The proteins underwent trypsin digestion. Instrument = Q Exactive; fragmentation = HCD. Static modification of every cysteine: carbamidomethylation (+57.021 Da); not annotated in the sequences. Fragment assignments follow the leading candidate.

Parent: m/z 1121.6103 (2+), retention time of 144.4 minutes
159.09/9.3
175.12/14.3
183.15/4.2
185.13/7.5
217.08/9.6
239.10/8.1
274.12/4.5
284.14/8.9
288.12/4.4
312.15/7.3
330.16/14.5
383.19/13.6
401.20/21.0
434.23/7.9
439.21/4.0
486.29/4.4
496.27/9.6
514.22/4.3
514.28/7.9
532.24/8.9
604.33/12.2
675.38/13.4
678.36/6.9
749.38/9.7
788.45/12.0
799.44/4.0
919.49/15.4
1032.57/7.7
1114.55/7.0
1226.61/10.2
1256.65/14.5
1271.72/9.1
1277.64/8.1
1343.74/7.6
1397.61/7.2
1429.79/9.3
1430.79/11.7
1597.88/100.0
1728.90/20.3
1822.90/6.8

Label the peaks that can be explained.
175.12  y1
185.13  b2
217.08  int SE
288.12  int ASE
312.15  int SEI-H2O
330.16  int SEI
383.19  b4-H2O
401.20  b4
434.23  y4
486.29  a5
496.27  b5-H2O
514.28  b5
604.33  y6
675.38  y7
788.45  y8
799.44  y16(2+)
1271.72  y12
1429.79  y14
1430.79  y14 iso1
1597.88  y16
1728.90  y17

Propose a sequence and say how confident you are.
LASEIMPASAEQLLLAGITSAR (99%)

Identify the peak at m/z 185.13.
That's b2 at m/z 185.13, in other words the first 2 residues (LA), charge 1+.

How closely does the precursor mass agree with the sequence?
Since the calculated m/z is 1121.6092, the error works out to +1.0 ppm.